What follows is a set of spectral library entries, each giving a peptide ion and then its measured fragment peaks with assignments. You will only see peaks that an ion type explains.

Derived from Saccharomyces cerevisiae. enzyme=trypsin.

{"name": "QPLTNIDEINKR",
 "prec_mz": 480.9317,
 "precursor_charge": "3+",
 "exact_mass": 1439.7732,
 "mass_to_charge": [158.090, 175.118, 187.143, 197.127, 198.086, 200.138, 201.122, 208.107, 209.091, 215.138, 216.096, 225.122, 226.118, 228.132, 229.117, 243.133, 265.674, 303.213, 311.171, 321.189, 329.181, 330.193, 387.707, 400.227, 417.255, 422.239, 423.227, 444.250, 474.927, 530.340, 536.282, 543.283, 551.794, 608.338, 641.370, 649.368, 659.382, 756.400, 764.390, 774.410, 887.493, 893.439, 894.420, 1001.531],
 "relInt": [35, 360, 98, 236, 37, 174, 107, 158, 250, 556, 199, 100, 54, 69, 75, 117, 63, 99, 71, 262, 77, 79, 130, 88, 508, 80, 57, 96, 165, 387, 661, 57, 268, 136, 92, 79, 539, 66, 237, 999, 276, 135, 65, 81],
 "ion": ["y1-NH3", "y1", "int. LT-CO", "int. LT-H2O", "int. TN-H2O", "int. NI-CO", "int. ID-CO", "b2-H2O", "b2-NH3", "int. LT", "int. TN", "int. EI-H2O", "b2", "int. NI", "int. ID", "int. EI", "y4^2+", "y2", "int. LTN-H2O", "b3-H2O", "int. LTN", "y5^2+", "y6^2+", "y3-NH3", "y3", "b4-H2O", "b4-NH3", "y7^2+", "precursor-H2O^3+", "y4", "b5-H2O", "y9-NH3^2+", "y9^2+", "y10^2+", "y5-H2O", "b6-H2O", "y5", "y6-H2O", "b7-H2O", "y6", "y7", "b8-H2O", "b8-NH3", "y8"]}
Probability correct: 99%

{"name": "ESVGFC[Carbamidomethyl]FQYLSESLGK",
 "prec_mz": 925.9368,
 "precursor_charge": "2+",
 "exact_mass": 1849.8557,
 "mass_to_charge": [189.086, 199.071, 204.134, 217.083, 276.135, 298.140, 308.104, 317.218, 355.160, 365.127, 404.251, 436.167, 492.245, 502.227, 533.296, 620.324, 733.409, 896.472, 1007.510, 1024.528, 1171.603, 1331.634, 1535.714],
 "relInt": [240, 679, 730, 383, 308, 404, 253, 230, 540, 346, 814, 340, 252, 249, 343, 999, 629, 771, 493, 446, 750, 977, 428],
 "ion": ["a2", "b2-H2O", "y2", "b2", "int. FQ", "b3-H2O", "int. FC[Carbamidomethyl]", "y3", "b4-H2O", "int. GFC[Carbamidomethyl]", "y4", "int. C[Carbamidomethyl]FQ", "int. QYLS", "b5-H2O", "y5", "y6", "y7", "y8", "y9-NH3", "y9", "y10", "y11", "y13"]}
Probability correct: 99%

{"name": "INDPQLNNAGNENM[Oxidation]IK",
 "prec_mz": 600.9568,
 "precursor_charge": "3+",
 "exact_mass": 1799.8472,
 "mass_to_charge": [147.113, 228.135, 260.196, 343.160, 568.275, 681.354, 821.386, 892.417],
 "relInt": [265, 398, 342, 402, 514, 494, 999, 554],
 "ion": ["y1", "b2", "y2", "b3", "b5", "b6", "y7", "y8"]}
Probability correct: 99%

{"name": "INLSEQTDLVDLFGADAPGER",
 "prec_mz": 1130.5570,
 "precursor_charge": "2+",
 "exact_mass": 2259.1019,
 "mass_to_charge": [175.119, 183.113, 200.139, 201.125, 211.108, 217.082, 228.134, 258.107, 330.165, 341.146, 341.219, 345.140, 411.224, 428.249, 441.207, 458.234, 512.251, 529.273, 539.284, 540.271, 557.292, 644.303, 715.332, 772.359, 883.419, 901.425, 919.427, 997.486, 1014.519, 1032.510, 1147.536, 1246.606, 1359.692, 1474.713, 1575.761, 1686.814, 1703.821, 1832.886, 1919.889],
 "relInt": [104, 46, 70, 42, 63, 41, 535, 63, 41, 34, 126, 72, 42, 49, 155, 494, 58, 999, 47, 45, 61, 128, 70, 494, 69, 95, 405, 47, 53, 530, 806, 399, 351, 299, 327, 141, 124, 103, 130],
 "ion": ["y1", "int. LS-H2O", "a2", "int. LS", "b2-NH3", "int. SE", "b2", "int. EQ", "int. LSE", "int. DAPG", "b3", "int. SEQ", "b4-NH3", "b4", "y4-NH3", "y4", "y5-NH3", "y5", "b5-H2O", "b5-NH3", "b5", "y6", "y7", "y8", "b8-H2O", "b8", "y9", "b9-NH3", "b9", "y10", "y11", "y12", "y13", "y14", "y15", "y16-NH3", "y16", "y17", "y18"]}
Probability correct: 99%